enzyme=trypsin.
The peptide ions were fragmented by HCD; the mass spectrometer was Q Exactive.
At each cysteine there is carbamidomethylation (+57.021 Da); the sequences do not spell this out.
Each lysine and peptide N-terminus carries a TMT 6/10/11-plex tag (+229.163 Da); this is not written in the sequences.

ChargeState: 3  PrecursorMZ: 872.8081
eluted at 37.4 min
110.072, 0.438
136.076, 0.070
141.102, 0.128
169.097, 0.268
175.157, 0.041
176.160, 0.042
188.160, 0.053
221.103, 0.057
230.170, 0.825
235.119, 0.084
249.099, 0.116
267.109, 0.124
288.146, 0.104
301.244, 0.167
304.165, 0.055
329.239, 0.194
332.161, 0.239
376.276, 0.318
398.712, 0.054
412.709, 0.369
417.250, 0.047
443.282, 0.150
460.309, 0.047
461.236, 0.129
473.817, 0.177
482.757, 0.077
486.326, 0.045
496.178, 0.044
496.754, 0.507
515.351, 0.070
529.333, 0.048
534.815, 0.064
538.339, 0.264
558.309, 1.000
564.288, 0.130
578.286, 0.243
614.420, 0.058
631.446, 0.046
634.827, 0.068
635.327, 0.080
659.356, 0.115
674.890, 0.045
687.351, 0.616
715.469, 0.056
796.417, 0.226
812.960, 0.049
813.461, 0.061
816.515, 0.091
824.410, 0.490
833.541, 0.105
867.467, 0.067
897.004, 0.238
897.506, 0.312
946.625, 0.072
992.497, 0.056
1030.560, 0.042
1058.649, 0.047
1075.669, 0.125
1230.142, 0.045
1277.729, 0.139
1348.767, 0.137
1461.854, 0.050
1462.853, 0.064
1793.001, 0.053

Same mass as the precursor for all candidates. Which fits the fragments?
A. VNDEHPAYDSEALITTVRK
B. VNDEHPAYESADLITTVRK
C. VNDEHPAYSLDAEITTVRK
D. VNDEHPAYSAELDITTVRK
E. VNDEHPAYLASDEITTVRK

E, i.e. VNDEHPAYLASDEITTVRK. b and y ions matched in the spectrum: 19 for A, 19 for B, 21 for C, 19 for D and 25 for E.

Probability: 0.99
Peaks accounted for: 376.276 = y1, 631.446 = y3, 833.541 = y5, 946.625 = y6, 473.817 = y6^2, 1075.669 = y7, 538.339 = y7^2, 1277.729 = y9, 1348.767 = y10, 674.890 = y10^2, 1461.854 = y11, 812.960 = y12^2, 1793.001 = y14, 897.004 = y14^2, 329.239 = b1, 443.282 = b2, 558.309 = b3, 687.351 = b4, 824.410 = b5, 412.709 = b5^2, 461.236 = b6^2, 992.497 = b7, 496.754 = b7^2, 578.286 = b8^2, 634.827 = b9^2, 515.351 = y2-NH3, 614.420 = y3-NH3, 715.469 = y4-NH3, 816.515 = y5-NH3, 1058.649 = y7-NH3, 529.333 = y7-H2O^2, 301.244 = a1, 659.356 = a4, 796.417 = a5, 141.102 = internal PA-CO, 169.097 = internal PA, 235.119 = internal HP, 249.099 = internal EH-H2O, 267.109 = internal EH, 332.161 = internal PAY, 496.178 = internal NDEH, 110.072 = imm. H, 136.076 = imm. Y, 230.170 = tag ion, 635.327 = b9^2 M+1, 813.461 = y12^2 M+1, 897.506 = y14^2 M+1, 1462.853 = y11 M+1